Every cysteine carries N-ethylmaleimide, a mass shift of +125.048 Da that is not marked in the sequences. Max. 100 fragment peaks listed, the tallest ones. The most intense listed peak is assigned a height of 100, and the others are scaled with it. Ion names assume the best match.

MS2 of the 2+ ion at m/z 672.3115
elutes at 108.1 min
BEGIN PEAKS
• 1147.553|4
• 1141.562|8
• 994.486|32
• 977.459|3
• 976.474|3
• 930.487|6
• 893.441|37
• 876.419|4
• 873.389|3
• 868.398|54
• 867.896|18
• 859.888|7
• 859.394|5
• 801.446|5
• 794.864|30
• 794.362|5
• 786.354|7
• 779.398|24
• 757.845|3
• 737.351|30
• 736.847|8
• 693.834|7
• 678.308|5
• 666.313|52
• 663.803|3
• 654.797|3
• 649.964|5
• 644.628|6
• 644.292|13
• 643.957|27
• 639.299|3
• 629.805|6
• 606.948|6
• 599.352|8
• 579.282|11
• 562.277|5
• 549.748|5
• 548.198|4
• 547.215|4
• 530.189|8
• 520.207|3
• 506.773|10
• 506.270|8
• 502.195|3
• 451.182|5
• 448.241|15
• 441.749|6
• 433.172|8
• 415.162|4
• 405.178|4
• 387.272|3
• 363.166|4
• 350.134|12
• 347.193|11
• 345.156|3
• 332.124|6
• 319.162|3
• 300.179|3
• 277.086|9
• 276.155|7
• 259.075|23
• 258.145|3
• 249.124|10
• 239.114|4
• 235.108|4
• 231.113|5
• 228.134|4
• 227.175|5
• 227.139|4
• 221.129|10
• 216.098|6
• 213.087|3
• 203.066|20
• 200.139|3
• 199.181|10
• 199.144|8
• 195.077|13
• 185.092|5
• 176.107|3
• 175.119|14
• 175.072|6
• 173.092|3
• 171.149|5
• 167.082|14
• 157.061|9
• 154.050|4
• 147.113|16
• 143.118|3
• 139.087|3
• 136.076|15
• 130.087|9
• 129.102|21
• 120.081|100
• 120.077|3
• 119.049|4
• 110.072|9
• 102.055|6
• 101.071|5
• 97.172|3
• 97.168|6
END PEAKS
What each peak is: 120.081 is imm(F) | 666.313 is y6 | 893.441 is y8 | 994.486 is y9 | 779.398 is y7 | 129.102 is y1-H2O | 203.066 is b2 | 147.113 is y1 | 448.241 is y4 | 350.134 is b3 | 347.193 is y3 | 579.282 is y5 | 221.129 is int. FT-CO | 249.124 is int. FT | 130.087 is y1-NH3 | 433.172 is b4-H2O | 1141.562 is y10 | 276.155 is y2 | 175.072 is a2 | 332.124 is b3-H2O | 216.098 is int. TN | 102.055 is imm(E) | 451.182 is b4 | 562.277 is y10-H2O++ | 678.308 is b6 | 231.113 is int. FT-H2O | 363.166 is int. FTN | 547.215 is b5-H2O | 548.198 is b5-NH3 | 228.134 is int. NL | 876.419 is y8-NH3 | 200.139 is int. NL-CO | 173.092 is int. TA | 976.474 is y9-H2O | 258.145 is y2-H2O | 663.803 is precursor-NH3++ | 977.459 is y9-NH3 | 345.156 is int. FTN-H2O
Plausible peptides:
* SDFTNLSMTAEK: 99%
Molecular formula: C56H90N14O22S
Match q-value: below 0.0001

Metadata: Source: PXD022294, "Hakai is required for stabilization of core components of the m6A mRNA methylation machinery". The analysed material came from Drosophila melanogaster. The sample: strain: S2R+; material: cells; genotype: control knockdown (lacZ dsRNA). Digestion was done with trypsin. Recorded with HCD fragmentation (instrument: Q Exactive Plus).